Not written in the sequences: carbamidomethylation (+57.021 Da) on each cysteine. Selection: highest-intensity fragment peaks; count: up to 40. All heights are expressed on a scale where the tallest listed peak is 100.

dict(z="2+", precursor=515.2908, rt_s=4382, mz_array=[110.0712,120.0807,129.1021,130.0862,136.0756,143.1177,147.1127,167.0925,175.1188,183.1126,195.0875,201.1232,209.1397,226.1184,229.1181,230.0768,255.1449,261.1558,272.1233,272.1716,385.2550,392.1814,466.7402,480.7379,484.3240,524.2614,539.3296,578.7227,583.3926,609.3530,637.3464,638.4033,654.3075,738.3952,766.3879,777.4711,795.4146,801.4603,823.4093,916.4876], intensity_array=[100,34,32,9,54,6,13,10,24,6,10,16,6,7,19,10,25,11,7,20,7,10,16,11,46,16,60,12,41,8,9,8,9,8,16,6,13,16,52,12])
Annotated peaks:
- y1, 175.1188
- y2, 272.1716
- y5, 539.3296
- y6, 638.4033
- y7, 801.4603
- y8, 916.4876
- b2, 229.1181
- b3, 392.1814
- y2-NH3, 255.1449
- a2, 201.1232
- imm Y, 136.0756
Plausible peptides:
#1 LDYVPIGPR (prob. 0.98)
Mods: none | Formula: C48H76N12O13 | Precursor error: +1.5 ppm | Share of listed intensity explained: 33% | Backbone bonds with an ion: 6 of 8 | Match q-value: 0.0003 | From protein: Vesicle-fusing ATPase (NSF, A0A3Q1LSE5) | Protein positions: 609-617 | Organism: Bos taurus | Peptide ends: one end was not made by the enzyme | Order taken from the database: P5-G7

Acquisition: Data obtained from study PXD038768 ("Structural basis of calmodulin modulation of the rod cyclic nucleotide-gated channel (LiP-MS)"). Taxon: Bos taurus. Limited proteolysis coupled to mass spectrometry (LiP-MS) was used to map structural changes in the rod cyclic nucleotide-gated channel when it binds calmodulin, directly in native bovine rod outer segment membranes. Membrane suspensions were incubated with increasing amounts of calmodulin (0-3 ug) and briefly digested with proteinase K (LiP), or mock-treated with water as trypsin-only controls, in quadruplicates. The sample: material: rod outer segment membranes. The protease used was trypsin. Data were collected with HCD fragmentation on Orbitrap Exploris 480.